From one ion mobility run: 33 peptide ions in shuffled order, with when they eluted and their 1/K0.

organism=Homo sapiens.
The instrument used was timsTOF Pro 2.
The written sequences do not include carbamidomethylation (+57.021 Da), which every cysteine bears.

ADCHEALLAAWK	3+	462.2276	59.4	0.777
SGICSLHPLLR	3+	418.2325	56.4	0.801
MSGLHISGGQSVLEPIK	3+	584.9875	64.9	0.913
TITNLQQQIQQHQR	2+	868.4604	45.4	1.105
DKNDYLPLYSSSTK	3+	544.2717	57.3	0.860
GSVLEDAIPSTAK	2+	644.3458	60.3	0.968
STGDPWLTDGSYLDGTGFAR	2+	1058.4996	84.5	1.207
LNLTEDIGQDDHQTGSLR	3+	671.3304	58.1	0.910
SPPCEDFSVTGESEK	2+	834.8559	50.4	1.065
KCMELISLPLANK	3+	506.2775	70.3	0.827
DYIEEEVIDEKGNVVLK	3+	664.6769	72.5	0.951
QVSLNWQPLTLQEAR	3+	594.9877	81.2	0.901
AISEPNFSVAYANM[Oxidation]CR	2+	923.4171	63.6	1.151
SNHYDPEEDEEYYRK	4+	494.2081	35.9	0.772
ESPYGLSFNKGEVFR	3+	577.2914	65.1	0.865
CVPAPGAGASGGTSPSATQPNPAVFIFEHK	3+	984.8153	76.5	1.085
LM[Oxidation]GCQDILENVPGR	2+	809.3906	62.4	1.074
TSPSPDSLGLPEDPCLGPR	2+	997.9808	73.3	1.168
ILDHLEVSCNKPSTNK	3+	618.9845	41.0	0.888
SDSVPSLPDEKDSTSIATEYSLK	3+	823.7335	70.3	0.998
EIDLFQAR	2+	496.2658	63.2	0.857
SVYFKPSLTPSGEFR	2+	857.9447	63.9	1.100
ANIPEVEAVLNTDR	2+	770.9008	73.2	1.033
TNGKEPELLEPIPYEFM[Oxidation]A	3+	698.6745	87.8	0.891
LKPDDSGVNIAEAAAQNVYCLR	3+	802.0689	79.1	0.973
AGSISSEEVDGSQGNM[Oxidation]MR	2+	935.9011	40.1	1.096
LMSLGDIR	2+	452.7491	61.0	0.831
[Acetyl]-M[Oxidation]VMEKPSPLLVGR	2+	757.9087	67.1	1.091
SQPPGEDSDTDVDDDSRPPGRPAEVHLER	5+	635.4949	44.6	0.939
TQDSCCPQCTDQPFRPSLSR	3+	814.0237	50.3	0.945
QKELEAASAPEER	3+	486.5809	29.9	0.824
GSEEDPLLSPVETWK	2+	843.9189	79.2	1.067
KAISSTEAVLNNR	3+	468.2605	35.7	0.827